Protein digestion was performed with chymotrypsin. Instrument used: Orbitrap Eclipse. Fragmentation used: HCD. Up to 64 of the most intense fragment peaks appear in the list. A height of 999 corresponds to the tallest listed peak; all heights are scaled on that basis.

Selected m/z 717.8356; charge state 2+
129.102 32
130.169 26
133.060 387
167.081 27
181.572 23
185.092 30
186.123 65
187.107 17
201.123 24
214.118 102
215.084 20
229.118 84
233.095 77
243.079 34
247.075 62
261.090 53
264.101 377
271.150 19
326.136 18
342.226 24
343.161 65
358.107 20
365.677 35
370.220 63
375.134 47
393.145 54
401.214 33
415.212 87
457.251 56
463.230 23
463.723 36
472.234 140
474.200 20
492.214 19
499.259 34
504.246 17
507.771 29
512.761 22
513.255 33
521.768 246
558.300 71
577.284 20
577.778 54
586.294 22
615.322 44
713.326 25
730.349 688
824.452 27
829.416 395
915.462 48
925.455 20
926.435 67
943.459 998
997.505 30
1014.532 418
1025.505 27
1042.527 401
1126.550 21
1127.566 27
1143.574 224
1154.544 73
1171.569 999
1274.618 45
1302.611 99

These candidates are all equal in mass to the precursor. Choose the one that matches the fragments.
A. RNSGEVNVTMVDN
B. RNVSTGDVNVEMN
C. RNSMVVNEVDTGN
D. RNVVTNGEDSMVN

B, that is, RNVSTGDVNVEMN.

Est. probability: 0.99
Marked peaks: {"b11": 1171.569, "b9": 943.459, "b7": 730.349, "a10": 1014.532, "b10": 1042.527, "b8": 829.416, "y1": 133.060, "y2": 264.101, "b10++": 521.768, "a11": 1143.574, "b9++": 472.234, "int NV": 214.118, "b12": 1302.611, "b8++": 415.212, "int VE": 229.118, "int EM-CO": 233.095, "b11-NH3": 1154.544, "b5": 558.300, "b9-NH3": 926.435, "int NVE": 343.161, "int NV-CO": 186.123, "b3": 370.220, "y2-NH3": 247.075, "b4": 457.251, "y3": 393.145, "b11-NH3++": 577.778, "int EM": 261.090, "a9": 915.462, "y3-H2O": 375.134, "a12": 1274.618, "b6": 615.322, "b9-NH3++": 463.723, "b7++": 365.677, "int EM-H2O": 243.079, "b10-NH3++": 513.255, "b10-NH3": 1025.505, "b7-NH3": 713.326, "a3": 342.226, "int VE-CO": 201.123, "b9-H2O++": 463.230, "b11++": 586.294, "b10-H2O++": 512.761, "b9-H2O": 925.455, "b11-H2O++": 577.284, "y4-H2O": 474.200, "b2": 271.150, "y4": 492.214, "int VS": 187.107}